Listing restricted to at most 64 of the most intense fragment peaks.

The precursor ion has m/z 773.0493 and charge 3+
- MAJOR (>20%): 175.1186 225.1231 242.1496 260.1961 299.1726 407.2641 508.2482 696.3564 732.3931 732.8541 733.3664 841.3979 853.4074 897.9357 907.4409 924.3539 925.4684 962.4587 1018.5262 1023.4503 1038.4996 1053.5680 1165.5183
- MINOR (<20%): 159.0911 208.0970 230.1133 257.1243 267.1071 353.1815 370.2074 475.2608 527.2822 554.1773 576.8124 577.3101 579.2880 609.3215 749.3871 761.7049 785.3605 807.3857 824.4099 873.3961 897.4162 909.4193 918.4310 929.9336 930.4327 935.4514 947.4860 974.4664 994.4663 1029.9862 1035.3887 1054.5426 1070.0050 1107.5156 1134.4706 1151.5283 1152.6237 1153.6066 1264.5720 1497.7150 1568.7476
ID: LQGALEHADDDVKTQSSDFIK
Conf.: secure
Could also be: nothing close
Modified residues: none | Formula: C99H157N27O37 | Share of listed intensity explained: 60% | Bonds covered: 15 of 20 | From protein: Inverted formin-2 (DPMN_113086, A0A9D4QQH9) | Species: Dreissena polymorpha | Order not shown by the fragments: L1-Q2, L5-E6, S17-D18, I20-K21
Fragment matches:
* 225.12 = b2-17
* 230.11 = internal TQ
* 242.15 = b2
* 257.12 = internal QGA
* 260.20 = y2
* 267.11 = internal EH
* 299.17 = b3
* 353.18 = b4-17
* 370.21 = b4
* 407.26 = y3
* 527.28 = y9^2+
* 576.81 = y10^2+
* 577.31 = y10^2+ M+1
* 609.32 = y5
* 696.36 = y6
* 749.39 = b7
* 807.39 = y7-17
* 824.41 = y7
* 853.41 = y15^2+
* 907.44 = y8-18
* 909.42 = y16-17^2+
* 918.43 = b9-17
* 925.47 = y8
* 935.45 = b9
* 974.47 = y17^2+
* 1029.99 = y19-17^2+
* 1038.50 = y19^2+
* 1053.57 = y9
* 1152.62 = y10
* 1165.52 = b11
* 1264.57 = b12
* 1497.72 = y13
* 1568.75 = y14

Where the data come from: Source species: Dreissena polymorpha. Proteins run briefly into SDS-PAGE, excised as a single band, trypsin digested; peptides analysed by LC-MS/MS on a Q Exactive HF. Protease: trypsin.